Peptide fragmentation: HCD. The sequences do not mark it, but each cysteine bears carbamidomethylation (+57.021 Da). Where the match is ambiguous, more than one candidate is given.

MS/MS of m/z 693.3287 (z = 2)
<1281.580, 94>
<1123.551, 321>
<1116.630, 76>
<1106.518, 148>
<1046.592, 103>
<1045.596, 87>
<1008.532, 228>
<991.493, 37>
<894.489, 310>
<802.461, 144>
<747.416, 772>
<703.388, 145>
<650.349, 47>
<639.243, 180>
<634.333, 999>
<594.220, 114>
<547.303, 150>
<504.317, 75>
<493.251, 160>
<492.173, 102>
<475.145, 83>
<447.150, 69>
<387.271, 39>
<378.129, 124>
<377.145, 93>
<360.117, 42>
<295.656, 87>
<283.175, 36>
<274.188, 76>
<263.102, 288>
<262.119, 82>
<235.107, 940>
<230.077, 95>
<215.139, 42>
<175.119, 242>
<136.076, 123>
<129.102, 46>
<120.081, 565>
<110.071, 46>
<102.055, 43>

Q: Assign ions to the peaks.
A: 175.12 = y1 | 274.19 = y2 | 387.27 = y3 | 547.30 = y4 | 634.33 = y5 | 747.42 = y6 | 894.49 = y7 | 1008.53 = y8 | 1123.55 = y9 | 263.10 = b2 | 378.13 = b3 | 492.17 = b4 | 639.24 = b5 | 360.12 = b3-H2O | 475.15 = b4-NH3 | 235.11 = a2 | 230.08 = int. N[Deamidated]N | 262.12 = int. NF | 377.15 = int. FN[Deamidated]N | 120.08 = imm. F

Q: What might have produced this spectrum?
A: {"DFN[Deamidated]NFISCLVR": "confident, 98%"}

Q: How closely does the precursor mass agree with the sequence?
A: From the calculated m/z, 693.3295, an error of -1.2 ppm follows.

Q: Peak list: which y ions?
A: y1, y2, y3, y4, y5, y6, y7, y8 and y9.

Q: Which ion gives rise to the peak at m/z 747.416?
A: m/z 747.416 is labelled y6, which refers to the last 6 residues (ISCLVR), charge 1+.